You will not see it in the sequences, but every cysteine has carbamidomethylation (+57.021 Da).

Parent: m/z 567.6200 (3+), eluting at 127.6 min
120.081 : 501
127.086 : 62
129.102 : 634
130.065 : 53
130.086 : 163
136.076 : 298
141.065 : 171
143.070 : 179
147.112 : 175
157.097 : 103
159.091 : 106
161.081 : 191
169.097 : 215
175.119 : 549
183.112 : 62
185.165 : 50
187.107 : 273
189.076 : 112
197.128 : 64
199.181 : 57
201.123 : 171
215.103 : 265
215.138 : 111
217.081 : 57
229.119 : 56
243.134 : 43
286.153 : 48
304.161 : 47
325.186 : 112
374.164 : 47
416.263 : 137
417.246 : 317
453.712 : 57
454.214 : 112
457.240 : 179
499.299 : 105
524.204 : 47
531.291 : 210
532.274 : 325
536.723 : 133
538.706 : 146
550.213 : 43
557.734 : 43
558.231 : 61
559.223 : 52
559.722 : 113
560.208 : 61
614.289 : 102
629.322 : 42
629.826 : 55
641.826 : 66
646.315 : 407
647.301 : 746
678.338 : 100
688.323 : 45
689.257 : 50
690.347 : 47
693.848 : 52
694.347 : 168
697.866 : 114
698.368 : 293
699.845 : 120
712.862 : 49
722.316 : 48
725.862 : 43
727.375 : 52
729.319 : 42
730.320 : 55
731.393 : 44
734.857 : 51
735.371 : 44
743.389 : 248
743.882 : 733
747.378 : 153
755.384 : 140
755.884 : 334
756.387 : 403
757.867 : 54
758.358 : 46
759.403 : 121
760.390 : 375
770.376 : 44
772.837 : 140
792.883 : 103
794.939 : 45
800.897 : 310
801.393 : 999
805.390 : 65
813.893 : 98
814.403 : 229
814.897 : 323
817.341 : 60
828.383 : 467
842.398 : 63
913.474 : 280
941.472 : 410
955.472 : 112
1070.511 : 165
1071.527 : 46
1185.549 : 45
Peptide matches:
1. VDVERDNLLDDLQ(+0.98)R (near certain)
Elemental formula: C70H117N21O28
Precursor mass error: +0.3 ppm
Share of listed intensity explained: 38%
Bonds covered: 11 of 13
Order not shown by the fragments: R5-N7
Ion assignments: 175.119: y1, 304.161: y2, 417.246: y3, 532.274: y4, 647.301: y5, 760.390: y6, 629.826: y10^2+, 694.347: y11^2+, 743.882: y12^2+, 801.393: y13^2+, 215.103: b2, 828.383: b7, 941.472: b8, 286.153: y2-H2O, 735.371: y12-NH3^2+, 792.883: y13-NH3^2+, 690.347: b12-H2O^2+, 187.107: a2, 913.474: a8

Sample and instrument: Organism of origin: Homo sapiens. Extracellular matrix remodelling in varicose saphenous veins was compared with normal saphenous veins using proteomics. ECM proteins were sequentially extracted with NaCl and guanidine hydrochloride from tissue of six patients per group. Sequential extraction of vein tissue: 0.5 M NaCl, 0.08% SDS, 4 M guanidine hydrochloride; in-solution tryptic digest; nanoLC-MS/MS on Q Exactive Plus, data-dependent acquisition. Sample details: material: saphenous vein tissue; clinical group: normal saphenous vein; extract: 4 M guanidine hydrochloride extract. Digest: trypsin. Peptide fragmentation: HCD.